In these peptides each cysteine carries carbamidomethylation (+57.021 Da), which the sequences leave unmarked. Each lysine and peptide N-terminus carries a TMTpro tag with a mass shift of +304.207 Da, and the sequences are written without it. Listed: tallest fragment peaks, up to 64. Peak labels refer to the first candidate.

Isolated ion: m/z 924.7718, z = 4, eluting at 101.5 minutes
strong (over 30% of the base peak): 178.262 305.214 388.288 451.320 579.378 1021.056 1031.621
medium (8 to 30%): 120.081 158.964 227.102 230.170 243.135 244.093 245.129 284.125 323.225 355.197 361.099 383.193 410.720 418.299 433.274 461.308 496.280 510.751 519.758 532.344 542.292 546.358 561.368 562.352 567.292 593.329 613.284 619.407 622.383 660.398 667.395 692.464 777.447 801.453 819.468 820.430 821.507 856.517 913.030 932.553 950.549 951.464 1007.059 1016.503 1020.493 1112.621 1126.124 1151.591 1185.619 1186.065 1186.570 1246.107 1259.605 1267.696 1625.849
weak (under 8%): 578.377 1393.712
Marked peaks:
284.125,int PDA
305.214,whole tag
383.193,int PDAV
433.274,b1
451.320,y1
496.280,int PDAVL
532.344,b2
561.368,y2-H2O
562.352,y2-NH3
579.378,y2
593.329,int PLPDAV
660.398,b3
692.464,y3
777.447,int ESQK
819.468,y12-H2O(2+)
820.430,b4
821.507,y4
950.549,y5
951.464,b5
1020.493,b6-H2O
1021.056,b12(2+)
1126.124,b14(2+)
1151.591,b7
1267.696,b17(2+)
1393.712,b9
Top candidate: QVQCMSLLESQKPLPDAVLEELQK - firm
Calculated mass: 3695.0459 Da; Intensity explained: 47%; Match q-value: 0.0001; From protein: Superkiller complex protein 3 (Skic3, F8VPK0); Position in protein: 1367-1390; Observed mass: 3695.058 Da

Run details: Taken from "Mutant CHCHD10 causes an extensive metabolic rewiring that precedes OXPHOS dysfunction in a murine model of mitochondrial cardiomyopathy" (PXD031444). Sample source (organism): Mus musculus. Experimental condition: material: heart. Protein digestion was performed with trypsin. Fragmentation was carried out by HCD, with Orbitrap Fusion Lumos as the instrument.